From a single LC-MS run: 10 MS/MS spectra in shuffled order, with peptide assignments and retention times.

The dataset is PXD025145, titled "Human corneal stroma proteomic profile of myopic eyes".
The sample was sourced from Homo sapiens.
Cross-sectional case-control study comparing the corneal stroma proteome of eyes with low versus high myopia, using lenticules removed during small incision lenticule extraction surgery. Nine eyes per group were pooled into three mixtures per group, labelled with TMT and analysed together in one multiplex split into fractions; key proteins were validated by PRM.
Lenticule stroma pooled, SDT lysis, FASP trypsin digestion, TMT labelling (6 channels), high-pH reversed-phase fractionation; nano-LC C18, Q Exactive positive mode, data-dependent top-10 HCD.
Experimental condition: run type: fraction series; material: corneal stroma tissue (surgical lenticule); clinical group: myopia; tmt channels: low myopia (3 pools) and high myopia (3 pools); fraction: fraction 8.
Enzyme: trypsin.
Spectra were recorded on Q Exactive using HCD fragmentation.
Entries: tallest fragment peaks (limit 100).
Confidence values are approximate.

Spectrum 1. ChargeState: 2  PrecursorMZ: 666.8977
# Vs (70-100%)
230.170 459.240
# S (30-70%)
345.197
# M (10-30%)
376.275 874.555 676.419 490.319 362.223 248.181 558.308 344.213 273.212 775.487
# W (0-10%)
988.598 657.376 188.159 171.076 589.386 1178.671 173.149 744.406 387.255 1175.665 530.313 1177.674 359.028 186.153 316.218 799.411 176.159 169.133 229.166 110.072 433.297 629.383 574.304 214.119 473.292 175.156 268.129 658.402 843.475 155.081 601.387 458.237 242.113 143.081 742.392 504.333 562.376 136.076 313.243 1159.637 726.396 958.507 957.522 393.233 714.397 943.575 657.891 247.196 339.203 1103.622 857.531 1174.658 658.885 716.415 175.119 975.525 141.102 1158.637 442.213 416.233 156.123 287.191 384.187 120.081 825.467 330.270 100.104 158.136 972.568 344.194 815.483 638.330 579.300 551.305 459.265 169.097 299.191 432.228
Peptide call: (tmt)-N(deam)NVVSVNK(tmt), very likely, 90% or (tmt)-NN(deam)VVSVNK(tmt), long shot, 5%
Same sequence; the site is what is uncertain.
Fragment annotation, taking the likeliest candidate: int. NV = 214.119, intact tag = 230.170, b1 = 345.197, y1 = 376.275, b2-NH3 = 442.213, b2 = 459.240, y2-NH3 = 473.292, y2 = 490.319, a3 = 530.313, b3 = 558.308, y3 = 589.386, a4 = 629.383, b4 = 657.376, prec-H2O^2 = 657.891, y4-H2O = 658.402, y4 = 676.419, a5 = 716.415, b5-H2O = 726.396, b5 = 744.406, y5 = 775.487, a6 = 815.483, b6-H2O = 825.467, b6 = 843.475, y6-NH3 = 857.531, y6 = 874.555, b7 = 957.522, y7 = 988.598
Recorded at 33.0 min

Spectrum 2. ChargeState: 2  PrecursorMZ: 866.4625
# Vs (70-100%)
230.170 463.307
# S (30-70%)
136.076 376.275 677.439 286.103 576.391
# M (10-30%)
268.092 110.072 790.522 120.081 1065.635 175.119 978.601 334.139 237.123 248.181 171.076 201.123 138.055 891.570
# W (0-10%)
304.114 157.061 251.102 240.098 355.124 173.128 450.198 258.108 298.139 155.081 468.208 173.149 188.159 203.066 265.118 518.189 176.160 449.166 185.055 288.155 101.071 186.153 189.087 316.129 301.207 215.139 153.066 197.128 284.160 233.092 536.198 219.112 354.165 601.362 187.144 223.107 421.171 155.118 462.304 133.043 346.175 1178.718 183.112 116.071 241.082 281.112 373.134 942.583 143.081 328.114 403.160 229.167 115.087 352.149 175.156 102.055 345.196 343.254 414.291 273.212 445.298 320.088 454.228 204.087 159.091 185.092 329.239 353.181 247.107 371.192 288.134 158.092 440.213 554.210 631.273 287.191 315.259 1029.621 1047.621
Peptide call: DSTYSLSSTLTLSK(tmt), near certain, 99%
Fragment annotation: immonium Y = 136.076, int. ST-H2O = 171.076, int. SL-CO = 173.128, int. SL-H2O = 183.112, b2-H2O = 185.055, int. TL-CO = 187.144, int. ST = 189.087, int. TL-H2O = 197.128, int. SL = 201.123, b2 = 203.066, int. TL = 215.139, int. YS-CO = 223.107, intact tag = 230.170, int. YS-H2O = 233.092, int. TY-CO = 237.123, int. TY-H2O = 247.107, int. YS = 251.102, int. TY = 265.118, b3-H2O = 286.103, int. SLS = 288.155, b3 = 304.114, int. STY-H2O = 334.139, int. STY = 352.149, y1 = 376.275, y2-H2O = 445.298, b4-H2O = 449.166, y2 = 463.307, b5-H2O = 536.198, b5 = 554.210, y3 = 576.391, y4 = 677.439, y5 = 790.522, y6 = 891.570, y7 = 978.601, y8-H2O = 1047.621, y8 = 1065.635, y9 = 1178.718
Recorded at 64.8 min

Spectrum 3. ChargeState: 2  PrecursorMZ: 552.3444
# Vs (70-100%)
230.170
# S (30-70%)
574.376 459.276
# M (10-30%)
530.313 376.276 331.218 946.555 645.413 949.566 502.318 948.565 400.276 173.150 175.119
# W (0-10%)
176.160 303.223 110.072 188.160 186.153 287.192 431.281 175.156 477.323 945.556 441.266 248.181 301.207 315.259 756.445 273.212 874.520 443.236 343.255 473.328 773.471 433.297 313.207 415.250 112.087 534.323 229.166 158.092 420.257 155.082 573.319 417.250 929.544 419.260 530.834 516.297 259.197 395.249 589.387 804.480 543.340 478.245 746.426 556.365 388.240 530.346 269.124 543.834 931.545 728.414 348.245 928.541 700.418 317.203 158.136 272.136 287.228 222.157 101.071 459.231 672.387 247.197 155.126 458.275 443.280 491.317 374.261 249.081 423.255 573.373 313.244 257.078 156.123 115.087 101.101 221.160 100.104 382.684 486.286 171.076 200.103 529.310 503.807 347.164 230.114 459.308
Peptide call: (tmt)-TGAATPK(tmt), near certain, 98%
Fragment annotation: int. GAA = 200.103, intact tag = 230.170, a1 = 303.223, b1 = 331.218, y1 = 376.276, b2 = 388.240, a3 = 431.281, b3-H2O = 441.266, b3 = 459.276, y2 = 473.328, a4 = 502.318, b4 = 530.313, prec-H2O^2 = 543.340, prec-NH3^2 = 543.834, y3-H2O = 556.365, y3 = 574.376, y4 = 645.413, a6 = 700.418, b6 = 728.414, y6-NH3 = 756.445, y6 = 773.471
Recorded at 13.8 min

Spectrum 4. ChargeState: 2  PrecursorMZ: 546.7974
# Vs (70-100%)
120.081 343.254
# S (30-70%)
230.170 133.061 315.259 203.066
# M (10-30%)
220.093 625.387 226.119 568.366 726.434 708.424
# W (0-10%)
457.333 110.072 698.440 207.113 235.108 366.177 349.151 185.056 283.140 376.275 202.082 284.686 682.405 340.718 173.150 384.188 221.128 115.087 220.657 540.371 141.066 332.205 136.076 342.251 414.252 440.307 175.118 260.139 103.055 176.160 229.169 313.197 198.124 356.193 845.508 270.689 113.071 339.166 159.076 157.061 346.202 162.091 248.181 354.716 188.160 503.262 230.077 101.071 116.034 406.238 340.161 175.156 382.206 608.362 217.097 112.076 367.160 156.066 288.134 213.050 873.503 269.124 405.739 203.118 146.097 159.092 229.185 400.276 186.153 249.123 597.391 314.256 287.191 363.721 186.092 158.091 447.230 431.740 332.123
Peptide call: (tmt)-IPQGTFSN, near certain, 99%
Fragment annotation: immonium Q = 101.071, y1-NH3 = 116.034, immonium F = 120.081, y1 = 133.061, int. GT-H2O = 141.066, int. GT = 159.076, int. PQ-CO = 198.124, y2-H2O = 202.082, y2-NH3 = 203.066, int. FS-CO = 207.113, int. FS-H2O = 217.097, y2 = 220.093, int. TF-CO = 221.128, int. PQ = 226.119, intact tag = 230.170, int. FS = 235.108, int. TF = 249.123, int. PQG = 283.140, a1 = 315.259, b1 = 343.254, y3-H2O = 349.151, y3 = 367.160, int. PQGT = 384.188, b2 = 440.307, a3 = 540.371, b3 = 568.366, a4 = 597.391, b4-NH3 = 608.362, b4 = 625.387, a5 = 698.440, b5-H2O = 708.424, b5 = 726.434, a6 = 845.508, b6 = 873.503
Recorded at 48.0 min

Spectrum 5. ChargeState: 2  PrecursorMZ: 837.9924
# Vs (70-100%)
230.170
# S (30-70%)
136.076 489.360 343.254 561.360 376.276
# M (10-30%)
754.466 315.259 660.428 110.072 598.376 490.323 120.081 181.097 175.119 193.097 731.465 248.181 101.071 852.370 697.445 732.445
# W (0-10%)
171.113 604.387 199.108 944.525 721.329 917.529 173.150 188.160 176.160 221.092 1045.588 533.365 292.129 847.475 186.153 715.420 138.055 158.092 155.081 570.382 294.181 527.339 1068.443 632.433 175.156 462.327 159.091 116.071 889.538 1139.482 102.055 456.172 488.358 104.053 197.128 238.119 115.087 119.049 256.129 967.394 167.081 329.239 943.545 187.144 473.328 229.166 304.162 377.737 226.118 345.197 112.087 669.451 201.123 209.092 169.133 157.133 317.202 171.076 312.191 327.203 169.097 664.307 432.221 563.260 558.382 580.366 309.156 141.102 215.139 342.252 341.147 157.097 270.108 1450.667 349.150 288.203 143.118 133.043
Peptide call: (tmt)-LFAVAPN(deam)QN(deam)LK(tmt), near certain, 99%
Fragment annotation: immonium Q = 101.071, immonium F = 120.081, intact tag = 230.170, a1 = 315.259, int. PN(deam)Q = 341.147, b1 = 343.254, y1 = 376.276, int. PN(deam)QN(deam) = 456.172, a2 = 462.327, y2 = 489.360, b2 = 490.323, a3 = 533.365, b3 = 561.360, y3 = 604.387, a4 = 632.433, b4 = 660.428, y4-NH3 = 715.420, b5 = 731.465, y4 = 732.445, y5 = 847.475, b7 = 943.545, y6 = 944.525
Recorded at 70.2 min

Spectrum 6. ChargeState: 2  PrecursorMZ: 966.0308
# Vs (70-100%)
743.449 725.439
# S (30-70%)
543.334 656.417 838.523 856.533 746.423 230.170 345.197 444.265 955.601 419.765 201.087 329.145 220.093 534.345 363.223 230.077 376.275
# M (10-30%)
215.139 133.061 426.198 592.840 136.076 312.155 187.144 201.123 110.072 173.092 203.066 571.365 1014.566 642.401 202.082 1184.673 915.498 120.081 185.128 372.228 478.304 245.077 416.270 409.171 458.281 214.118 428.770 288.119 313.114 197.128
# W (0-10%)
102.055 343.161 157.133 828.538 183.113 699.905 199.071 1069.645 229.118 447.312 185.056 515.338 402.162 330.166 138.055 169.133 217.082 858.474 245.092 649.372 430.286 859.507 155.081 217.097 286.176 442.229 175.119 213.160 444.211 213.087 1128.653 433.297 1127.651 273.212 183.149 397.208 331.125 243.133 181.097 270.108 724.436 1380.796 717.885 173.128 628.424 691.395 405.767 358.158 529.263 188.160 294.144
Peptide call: (tmt)-DVVLSIVNDLTIAESN, near certain, 99%
Fragment annotation: immonium E = 102.055, y1 = 133.061, y2-H2O = 202.082, y2-NH3 = 203.066, y2 = 220.093, intact tag = 230.170, int. AES-H2O = 270.108, int. TIA = 286.176, int. AES = 288.119, int. DLT-H2O = 312.155, int. VND = 329.145, int. DLT = 330.166, y3-H2O = 331.125, int. NDL = 343.161, b1 = 345.197, y4-H2O = 402.162, a2 = 416.270, int. IVND = 442.229, int. NDLT = 444.211, b2 = 444.265, a3 = 515.338, b3 = 543.334, a4 = 628.424, b4 = 656.417, b5-H2O = 725.439, b5 = 743.449, a6 = 828.538, b6-H2O = 838.523, b6 = 856.533, b7 = 955.601, b8 = 1069.645, b9 = 1184.673, b11-H2O = 1380.796
Recorded at 87.7 min

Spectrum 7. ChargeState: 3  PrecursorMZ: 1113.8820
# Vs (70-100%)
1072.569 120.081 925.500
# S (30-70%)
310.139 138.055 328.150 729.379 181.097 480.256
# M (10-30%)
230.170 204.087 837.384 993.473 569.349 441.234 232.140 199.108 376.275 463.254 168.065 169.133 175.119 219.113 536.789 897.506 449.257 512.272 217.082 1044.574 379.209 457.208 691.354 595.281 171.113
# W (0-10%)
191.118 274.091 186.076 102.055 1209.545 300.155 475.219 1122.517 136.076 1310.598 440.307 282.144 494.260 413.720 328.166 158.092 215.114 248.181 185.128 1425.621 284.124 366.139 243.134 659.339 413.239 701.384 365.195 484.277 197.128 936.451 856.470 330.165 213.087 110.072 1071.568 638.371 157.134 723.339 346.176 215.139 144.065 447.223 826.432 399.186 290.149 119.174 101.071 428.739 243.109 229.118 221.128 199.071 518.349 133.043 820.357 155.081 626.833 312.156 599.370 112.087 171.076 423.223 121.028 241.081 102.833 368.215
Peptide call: (tmt)-PLEC(cam)PVFPTELAFALDTSEGVNQDTFGR, near certain, 99%
Fragment annotation: immonium Q = 101.071, immonium E = 102.055, immonium R-NH3 = 112.087, immonium F = 120.081, immonium C(cam) = 133.043, y1-NH3 = 158.092, y1 = 175.119, y2-NH3 = 215.114, intact tag = 230.170, y2 = 232.140, int. AFA = 290.149, int. ALD = 300.155, int. PTE-H2O = 310.139, int. LDT-H2O = 312.156, int. PTE = 328.150, int. FPT-H2O = 328.166, int. LDT = 330.165, int. FPT = 346.176, y3 = 379.209, b2 = 440.307, int. PTEL = 441.234, int. FALD = 447.223, int. FPTE = 475.219, y4 = 480.256, int. PTELA = 512.272, b3 = 569.349, y5 = 595.281, int. PTELAF = 659.339, a4 = 701.384, y6 = 723.339, b4 = 729.379, y7-NH3 = 820.357, b5 = 826.432, y7 = 837.384, a6 = 897.506, b6 = 925.500, y8 = 936.451, y9 = 993.473, a7 = 1044.574, b7 = 1072.569, y10 = 1122.517, y11 = 1209.545, y12 = 1310.598, y13 = 1425.621
Recorded at 85.5 min

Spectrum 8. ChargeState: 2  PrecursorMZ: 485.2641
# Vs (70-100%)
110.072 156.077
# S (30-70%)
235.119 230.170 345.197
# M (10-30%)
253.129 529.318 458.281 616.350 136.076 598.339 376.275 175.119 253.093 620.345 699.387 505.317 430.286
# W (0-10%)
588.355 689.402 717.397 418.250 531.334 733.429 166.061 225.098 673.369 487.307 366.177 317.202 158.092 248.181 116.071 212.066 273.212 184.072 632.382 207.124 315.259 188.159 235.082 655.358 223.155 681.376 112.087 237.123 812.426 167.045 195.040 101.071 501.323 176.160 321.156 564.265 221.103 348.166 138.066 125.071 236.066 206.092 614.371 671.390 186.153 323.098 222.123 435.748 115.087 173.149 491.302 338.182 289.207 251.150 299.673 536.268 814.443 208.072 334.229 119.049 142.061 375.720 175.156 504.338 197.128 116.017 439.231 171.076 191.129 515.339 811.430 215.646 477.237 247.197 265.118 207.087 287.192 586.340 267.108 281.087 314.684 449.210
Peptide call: (tmt)-DIASTPH, very likely, 95%
Fragment annotation: immonium H = 110.072, y1-H2O = 138.066, y1 = 156.077, intact tag = 230.170, y2-H2O = 235.119, y2 = 253.129, a1 = 317.202, b1 = 345.197, a2 = 430.286, b2 = 458.281, a3 = 501.323, b3 = 529.318, a4 = 588.355, b4-H2O = 598.339, b4 = 616.350, a5 = 689.402, b5-H2O = 699.387, b5 = 717.397, b6 = 814.443
Recorded at 17.3 min

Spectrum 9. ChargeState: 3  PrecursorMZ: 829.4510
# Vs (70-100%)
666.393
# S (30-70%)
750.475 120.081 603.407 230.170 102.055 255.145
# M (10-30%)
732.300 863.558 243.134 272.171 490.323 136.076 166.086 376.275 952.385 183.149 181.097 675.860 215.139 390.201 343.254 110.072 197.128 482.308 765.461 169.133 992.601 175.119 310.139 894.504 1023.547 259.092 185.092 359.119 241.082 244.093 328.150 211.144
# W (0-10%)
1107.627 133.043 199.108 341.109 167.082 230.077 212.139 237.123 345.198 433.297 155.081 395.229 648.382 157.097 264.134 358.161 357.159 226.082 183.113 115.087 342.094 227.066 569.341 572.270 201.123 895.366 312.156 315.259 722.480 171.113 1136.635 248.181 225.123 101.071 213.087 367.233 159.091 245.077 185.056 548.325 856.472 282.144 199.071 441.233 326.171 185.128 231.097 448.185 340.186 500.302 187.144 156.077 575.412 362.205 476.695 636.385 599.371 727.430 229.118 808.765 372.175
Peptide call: (tmt)-LFLFLEDNELEEVPSPLPR, near certain, 99%
Fragment annotation: immonium E = 102.055, immonium F = 120.081, y1 = 175.119, intact tag = 230.170, y2-NH3 = 255.145, int. PSP-H2O = 264.134, y2 = 272.171, int. PSP = 282.144, a1 = 315.259, int. EVP = 326.171, int. EDN-H2O = 341.109, b1 = 343.254, int. LED = 358.161, int. EDN = 359.119, int. ELE = 372.175, int. FLE = 390.201, int. PSPL = 395.229, y4 = 482.308, b2 = 490.323, y5 = 569.341, a3 = 575.412, b3 = 603.407, y6-H2O = 648.382, y6 = 666.393, a4 = 722.480, b4 = 750.475, y7 = 765.461, b5 = 863.558, y8 = 894.504, b6 = 992.601, y9 = 1023.547, b7 = 1107.627, y10 = 1136.635
Recorded at 86.3 min

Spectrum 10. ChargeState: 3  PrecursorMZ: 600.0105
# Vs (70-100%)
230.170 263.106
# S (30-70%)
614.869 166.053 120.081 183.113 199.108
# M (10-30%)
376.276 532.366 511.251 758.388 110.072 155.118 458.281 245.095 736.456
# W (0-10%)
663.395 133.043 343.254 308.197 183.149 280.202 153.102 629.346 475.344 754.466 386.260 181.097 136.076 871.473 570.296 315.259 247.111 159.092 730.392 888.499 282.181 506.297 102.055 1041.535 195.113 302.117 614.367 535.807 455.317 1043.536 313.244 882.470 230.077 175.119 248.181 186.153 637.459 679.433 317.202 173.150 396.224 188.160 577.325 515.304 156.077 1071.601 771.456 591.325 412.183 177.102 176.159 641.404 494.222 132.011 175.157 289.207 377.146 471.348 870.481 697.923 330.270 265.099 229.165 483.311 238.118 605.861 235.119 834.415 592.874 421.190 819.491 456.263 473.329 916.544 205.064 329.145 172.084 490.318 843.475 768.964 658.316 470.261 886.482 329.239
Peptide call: (tmt)-LDGNEIK(tmt)PPIPM(ox), near certain, 98%
Fragment annotation: immonium E = 102.055, y1 = 166.053, y2-CH4SO = 199.108, intact tag = 230.170, y2-H2O = 245.095, y2 = 263.106, int. PPI = 308.197, a1 = 315.259, b1 = 343.254, b2 = 458.281, y5-CH4SO = 506.297, b3 = 515.304, y5 = 570.296, b7-H2O^2 = 605.861, b7^2 = 614.869, b4 = 629.346, b8^2 = 663.395, a5 = 730.392, b5 = 758.388, a6 = 843.475, b6 = 871.473
Recorded at 69.4 min